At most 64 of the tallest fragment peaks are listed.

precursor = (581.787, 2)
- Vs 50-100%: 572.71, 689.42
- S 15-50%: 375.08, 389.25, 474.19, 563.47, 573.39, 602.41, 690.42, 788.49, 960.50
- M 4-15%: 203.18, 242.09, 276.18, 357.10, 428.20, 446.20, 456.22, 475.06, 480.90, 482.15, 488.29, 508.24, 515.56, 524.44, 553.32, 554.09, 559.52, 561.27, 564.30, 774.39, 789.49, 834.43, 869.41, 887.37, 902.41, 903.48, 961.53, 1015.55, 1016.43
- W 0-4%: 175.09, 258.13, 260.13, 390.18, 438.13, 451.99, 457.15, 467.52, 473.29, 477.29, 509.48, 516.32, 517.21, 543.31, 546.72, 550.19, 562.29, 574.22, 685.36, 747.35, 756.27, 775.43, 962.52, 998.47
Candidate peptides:
- DSGDVSNVIEK	0.99
Calculated mass: 1161.5513 Da
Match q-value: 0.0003
Stretches of unproven order: D1-S2
Peak labels:
y6	689.42
parent-H2O 2+	572.71
b5	474.19
y7	788.49
y9	960.50
b4	375.08
y6 isotope	690.42
y5	602.41
y3	389.25
b5-H2O	456.22
b10	1016.43
b8	774.39
y9 2+	480.90
b9	887.37
y8	903.48
b6	561.27
y2	276.18
y9 isotope	961.53
a5	446.20
y7 isotope	789.49
b4-H2O	357.10
b5 isotope	475.06
b2	203.18
y4	488.29
b9-H2O	869.41
b3-H2O	242.09
y2-H2O	258.13
b3	260.13
b6 isotope	562.29
b10-H2O	998.47
y3 isotope	390.18
b8-H2O	756.27
a2	175.09
b6-H2O	543.31
b5-H2O isotope	457.15
b8 isotope	775.43

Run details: Sample details: run type: standard; material: synthetic tryptic peptide pool. MS2 spectra: CID, acquired on Orbitrap Fusion ETD. Expect fragment mass errors of up to 0.5 m/z. No biological sample was used; the peptides were synthesised.